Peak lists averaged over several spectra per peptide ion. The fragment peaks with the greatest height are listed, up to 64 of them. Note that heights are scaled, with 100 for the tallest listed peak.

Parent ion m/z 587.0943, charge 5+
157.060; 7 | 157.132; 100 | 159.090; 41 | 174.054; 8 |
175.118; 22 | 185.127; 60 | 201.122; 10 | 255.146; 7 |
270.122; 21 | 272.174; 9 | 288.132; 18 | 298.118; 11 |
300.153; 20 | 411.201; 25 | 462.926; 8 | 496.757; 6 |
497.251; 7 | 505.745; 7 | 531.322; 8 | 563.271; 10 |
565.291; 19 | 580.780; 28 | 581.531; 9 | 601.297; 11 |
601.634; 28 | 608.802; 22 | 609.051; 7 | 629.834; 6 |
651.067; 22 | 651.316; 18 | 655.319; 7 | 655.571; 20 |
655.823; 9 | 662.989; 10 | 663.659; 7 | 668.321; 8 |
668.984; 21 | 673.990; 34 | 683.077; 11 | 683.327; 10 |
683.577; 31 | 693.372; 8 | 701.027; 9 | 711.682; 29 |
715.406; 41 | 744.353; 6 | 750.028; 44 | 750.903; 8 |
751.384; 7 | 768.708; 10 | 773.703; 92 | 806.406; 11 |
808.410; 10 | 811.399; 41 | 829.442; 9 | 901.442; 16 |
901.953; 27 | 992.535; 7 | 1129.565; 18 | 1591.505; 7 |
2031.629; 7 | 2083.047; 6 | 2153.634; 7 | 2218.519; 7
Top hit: ALEW(ox)LADIWWDDK(ox)KHYNPSLKDR
Probability correct: 0.35
Also possible: ALEWLADIWW(ox)DDK(ox)KHYNPSLKDR (0.25); ALEWLADIW(ox)WDDK(ox)KHYNPSLKDR (0.25)
Assigned peaks, assuming the first:
157.060; 7 (?) | 157.132; 100 (a2+) | 159.090; 41 (Imm-W) | 174.054; 8 (?) |
175.118; 22 (y1+) | 185.127; 60 (b2+) | 201.122; 10 (?) | 255.146; 7 (?) |
270.122; 21 (?) | 272.174; 9 (?) | 288.132; 18 (?) | 298.118; 11 (?) |
300.153; 20 (int LAD) | 411.201; 25 (?) | 462.926; 8 (?) | 496.757; 6 (y8++) |
497.251; 7 (y8++ isotope) | 505.745; 7 (?) | 531.322; 8 (y4+) | 563.271; 10 (?) |
565.291; 19 (y9++) | 580.780; 28 (?) | 581.531; 9 (?) | 601.297; 11 (?) |
601.634; 28 (b14+++) | 608.802; 22 (?) | 609.051; 7 (?) | 629.834; 6 (?) |
651.067; 22 (?) | 651.316; 18 (?) | 655.319; 7 (?) | 655.571; 20 (?) |
655.823; 9 (?) | 662.989; 10 (?) | 663.659; 7 (?) | 668.321; 8 (?) |
668.984; 21 (?) | 673.990; 34 (?) | 683.077; 11 (?) | 683.327; 10 (?) |
683.577; 31 (?) | 693.372; 8 (?) | 701.027; 9 (?) | 711.682; 29 (?) |
715.406; 41 (y6+) | 744.353; 6 (?) | 750.028; 44 (?) | 750.903; 8 (?) |
751.384; 7 (?) | 768.708; 10 (?) | 773.703; 92 (?) | 806.406; 11 (?) |
808.410; 10 (?) | 811.399; 41 (?) | 829.442; 9 (y7+) | 901.442; 16 (?) |
901.953; 27 (b14++) | 992.535; 7 (y8+) | 1129.565; 18 (y9+) | 1591.505; 7 (?) |
2031.629; 7 (?) | 2083.047; 6 (?) | 2153.634; 7 (?) | 2218.519; 7 (?)

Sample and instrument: Ions fragmented via HCD.